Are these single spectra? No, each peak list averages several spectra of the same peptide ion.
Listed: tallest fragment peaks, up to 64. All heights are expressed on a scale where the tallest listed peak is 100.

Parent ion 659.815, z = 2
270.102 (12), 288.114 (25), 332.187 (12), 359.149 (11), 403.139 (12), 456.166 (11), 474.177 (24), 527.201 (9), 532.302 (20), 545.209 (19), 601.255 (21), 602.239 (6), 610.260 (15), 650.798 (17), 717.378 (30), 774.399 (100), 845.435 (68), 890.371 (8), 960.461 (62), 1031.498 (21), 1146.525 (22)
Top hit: ATDADAGGQSLANK
ID confidence: 0.99
Runners-up: none in contention
Backbone bonds with an ion: 8 of 13
Matched peaks: {"774.399": "y8", "845.435": "y9", "960.461": "y10", "717.378": "y7", "288.114": "b3", "474.177": "b5", "1146.525": "y12", "1031.498": "y11", "532.302": "y5", "545.209": "b6", "650.798": "precursor-H2O++", "270.102": "b3-H2O", "403.139": "internal-TDAD", "332.187": "y3", "359.149": "b4", "456.166": "b5-H2O", "527.201": "b6-H2O", "602.239": "b7"}

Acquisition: The sample is from Zea mays. How were the ions fragmented? By CID.